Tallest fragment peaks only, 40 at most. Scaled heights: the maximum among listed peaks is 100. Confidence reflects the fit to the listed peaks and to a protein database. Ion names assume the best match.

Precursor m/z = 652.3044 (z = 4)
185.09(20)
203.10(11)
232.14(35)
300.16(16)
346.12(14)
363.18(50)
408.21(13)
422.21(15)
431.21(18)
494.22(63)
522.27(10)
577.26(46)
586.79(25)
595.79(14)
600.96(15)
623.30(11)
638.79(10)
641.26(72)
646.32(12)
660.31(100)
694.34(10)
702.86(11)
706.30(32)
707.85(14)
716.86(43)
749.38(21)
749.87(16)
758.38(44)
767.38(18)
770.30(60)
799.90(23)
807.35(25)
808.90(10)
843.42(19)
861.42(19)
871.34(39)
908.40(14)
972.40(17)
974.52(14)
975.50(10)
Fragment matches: 185.09 TT-H2O internal; 203.10 TT internal; 232.14 y2; 300.16 b3; 346.12 SEE internal; 363.18 y3; 422.21 b8-H2O(2+); 431.21 b8(2+); 494.22 y4; 522.27 b10-H2O(2+); 577.26 y5-CH4SO; 586.79 b11-H2O(2+); 595.79 b11(2+); 641.26 y5; 660.31 b12(2+); 706.30 y6-CH4SO; 707.85 b13-H2O(2+); 716.86 b13(2+); 758.38 b14-H2O(2+); 767.38 b14(2+); 770.30 y6; 807.35 y7-CH4SO; 808.90 b15-H2O(2+); 843.42 b8-H2O; 861.42 b8; 871.34 y7; 908.40 y8-CH4SO; 972.40 y8
ID: EGLLHSSHISEELTTTTEM(ox)MMGR
Match confidence: 0.95
Mods: oxidation on M19
Calculated monoisotopic mass: 2605.1822 Da
Precursor error: +2.4 ppm
Bond coverage: 13 of 22
Order not fixed by the main ion series: E1-L3, L4-H8, I9-E11, G22-R23

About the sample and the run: The sample was taken from Homo sapiens. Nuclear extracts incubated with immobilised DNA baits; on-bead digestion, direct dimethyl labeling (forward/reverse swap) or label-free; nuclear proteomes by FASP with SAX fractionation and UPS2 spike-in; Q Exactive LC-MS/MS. Sample conditions: material: peripheral blood mononuclear cell nuclear extract; treatment: none (nuclear proteome); extract: nuclear extract, FASP digest; method: label-free, SAX fractionation; fraction: SAX pH 5. The protein sample was treated with trypsin for digestion. Fragmentation = HCD.